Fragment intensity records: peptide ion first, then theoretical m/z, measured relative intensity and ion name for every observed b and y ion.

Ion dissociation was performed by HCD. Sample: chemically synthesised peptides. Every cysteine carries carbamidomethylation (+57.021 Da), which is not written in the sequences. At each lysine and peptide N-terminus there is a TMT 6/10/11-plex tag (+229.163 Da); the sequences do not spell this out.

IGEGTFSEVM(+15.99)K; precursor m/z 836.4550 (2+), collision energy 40
(343.254 969) b1+
(376.276 989) y1+
(400.276 400) b2+
(523.311 80) y2+
(529.318 759) b3+
(586.340 380) b4+
(622.380 70) y3+
(687.387 629) b5+
(834.456 410) b6+
(838.454 30) y5+
(921.488 629) b7+
(1050.531 999) b8+
(1149.599 410) b9+
(1296.634 40) b10+

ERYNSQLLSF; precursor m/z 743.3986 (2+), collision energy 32
(166.086 110) y1+
(253.118 250) y2+
(359.213 30) b1+
(366.202 30) y3+
(440.230 50) b5++
(504.259 679) b6++
(515.314 20) b2+
(560.801 999) b7++
(607.345 20) y5+
(617.343 929) b8++
(660.859 629) b9++
(792.420 30) b4+
(1007.511 260) b6+
(1120.595 300) b7+
(1127.584 40) y9+
(1233.679 160) b8+
(1320.711 20) b9+

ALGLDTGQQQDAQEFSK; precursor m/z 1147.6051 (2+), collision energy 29
(301.207 360) b1+
(376.276 260) y1+
(414.291 330) b2+
(463.308 290) y2+
(471.313 190) b3+
(584.397 250) b4+
(610.376 350) y3+
(699.424 999) b5+
(739.419 260) y4+
(800.472 180) b6+
(857.493 110) b7+
(867.477 190) y5+
(938.514 719) y6+
(985.552 200) b8+
(997.505 80) y16++
(1053.541 210) y7+
(1113.610 190) b9+
(1181.600 210) y8+
(1241.669 140) b10+
(1309.659 170) y9+
(1356.696 519) b11+
(1427.733 110) b12+
(1437.717 60) y10+
(1494.739 210) y11+
(1555.791 110) b13+
(1595.786 559) y12+
(1684.834 140) b14+
(1710.813 160) y13+
(1823.897 40) y14+
(1831.902 80) b15+
(1880.919 140) y15+
(1918.934 40) b16+
(1994.003 70) y16+

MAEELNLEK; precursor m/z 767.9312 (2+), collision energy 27
(361.211 629) b1+
(376.276 999) y1+
(432.248 370) b2+
(505.318 450) y2+
(561.290 500) b3+
(618.402 260) y3+
(690.333 619) b4+
(732.445 460) y4+
(803.417 390) b5+
(845.529 440) y5+
(917.460 260) b6+
(974.572 300) y6+
(1030.544 250) b7+
(1103.615 190) y7+
(1159.587 330) b8+
(1174.652 380) y8+

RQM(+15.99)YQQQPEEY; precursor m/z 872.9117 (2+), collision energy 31
(182.081 120) y1+
(311.124 90) y2+
(386.271 90) b1+
(440.166 40) y3+
(476.747 50) b5++
(514.330 50) b2+
(537.219 999) y4+
(540.777 240) b6++
(604.806 749) b7++
(653.332 50) b8++
(661.365 50) b3+
(665.278 80) y5+
(717.854 529) b9++
(782.375 649) b10++
(824.429 50) b4+
(952.487 130) b5+
(1080.546 230) b6+
(1208.604 669) b7+
(1434.700 50) b9+

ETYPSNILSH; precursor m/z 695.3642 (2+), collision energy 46
(156.077 899) y1+
(243.109 290) y2+
(356.193 20) y3+
(359.213 420) b1+
(460.260 819) b2+
(623.324 999) b3+
(720.377 60) b4+
(807.409 210) b5+
(921.452 370) b6+
(1034.536 20) b7+

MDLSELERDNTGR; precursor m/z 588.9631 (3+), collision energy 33
(175.119 230) y1+
(232.140 40) y2+
(333.188 20) y3+
(359.683 230) y6++
(361.211 60) b1+
(424.204 20) y7++
(447.231 350) y4+
(476.238 400) b2+
(480.746 549) y8++
(562.258 190) y5+
(602.316 90) b8++
(645.326 619) y11++
(659.829 380) b9++
(676.354 190) b4+
(716.851 150) b10++
(767.374 60) b11++
(795.885 340) b12++
(805.396 999) b5+
(918.480 110) b6+
(1047.523 70) b7+

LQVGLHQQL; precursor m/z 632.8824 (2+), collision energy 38
(132.102 50) y1+
(260.160 40) y2+
(343.254 200) b1+
(388.219 20) y3+
(439.276 430) b6++
(471.313 340) b2+
(503.306 420) b7++
(525.278 80) y4+
(567.335 90) b8++
(570.381 190) b3+
(627.403 829) b4+
(695.383 10) y6+
(740.487 999) b5+
(877.546 170) b6+
(1005.604 10) b7+

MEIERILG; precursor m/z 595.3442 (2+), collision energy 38
(189.123 230) y2+
(302.207 20) y3+
(361.211 210) b1+
(444.744 999) b5++
(458.309 300) y4+
(490.253 450) b2+
(501.286 200) b6++
(557.828 240) b7++
(587.351 70) y5+
(603.337 599) b3+
(700.435 230) y6+
(732.380 310) b4+
(829.478 200) y7+

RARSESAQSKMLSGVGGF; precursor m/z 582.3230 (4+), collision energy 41
(166.086 999) y1+
(223.108 290) y2+
(280.129 80) y3+
(307.208 30) b3++
(372.542 20) b8+++
(401.553 30) b9+++
(415.246 60) b5++
(494.280 40) b7++
(520.639 290) b10+++
(558.310 70) b8++
(564.319 330) b11+++
(601.826 10) b9++
(602.014 130) b12+++
(631.024 120) b13+++
(650.031 430) b14+++
(683.054 30) b15+++
(702.061 100) b16+++
(721.069 20) b17+++
(845.975 20) b11++
(974.544 40) b14++
(987.553 20) b7+